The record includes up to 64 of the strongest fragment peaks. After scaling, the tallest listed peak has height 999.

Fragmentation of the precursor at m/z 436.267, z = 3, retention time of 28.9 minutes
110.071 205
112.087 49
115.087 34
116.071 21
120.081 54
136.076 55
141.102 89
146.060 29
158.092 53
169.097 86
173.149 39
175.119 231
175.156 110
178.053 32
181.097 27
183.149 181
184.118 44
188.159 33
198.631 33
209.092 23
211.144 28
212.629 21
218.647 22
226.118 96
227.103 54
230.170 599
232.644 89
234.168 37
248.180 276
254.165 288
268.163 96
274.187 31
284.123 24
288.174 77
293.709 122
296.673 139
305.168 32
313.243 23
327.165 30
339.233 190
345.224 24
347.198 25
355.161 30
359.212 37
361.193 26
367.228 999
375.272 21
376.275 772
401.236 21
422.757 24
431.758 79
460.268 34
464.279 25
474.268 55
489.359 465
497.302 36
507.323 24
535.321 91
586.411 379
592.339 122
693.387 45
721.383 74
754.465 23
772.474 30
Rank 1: [TMT6plex]-HPAGEPLK[TMT6plex]
Reliability: 0.99
Mods: a TMT 6/10/11-plex tag on the N-terminus and a TMT 6/10/11-plex tag on K8; Theoretical neutral mass: 1305.7811 Da; Matched intensity: 72%; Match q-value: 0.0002; Stretches of unproven order: none
Fragment ions: 110.071 -> Imm-H, 141.102 -> int PA-CO, 169.097 -> int PA, 183.149 -> int PL-CO, 184.118 -> b1^2+, 209.092 -> int EP-H2O, 211.144 -> int PL, 226.118 -> int PAG, 227.103 -> int EP, 230.170 -> tag ion, 232.644 -> b2^2+, 268.163 -> b3^2+, 284.123 -> int GEP, 293.709 -> y3^2+, 296.673 -> b4^2+, 339.233 -> a1, 355.161 -> int PAGE, 361.193 -> b5^2+, 367.228 -> b1, 376.275 -> y1, 464.279 -> b2, 489.359 -> y2, 507.323 -> a3, 535.321 -> b3, 586.411 -> y3, 592.339 -> b4, 693.387 -> a5, 721.383 -> b5, 754.465 -> y5-H2O, 772.474 -> y5

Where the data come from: Peptides were generated by digestion with trypsin.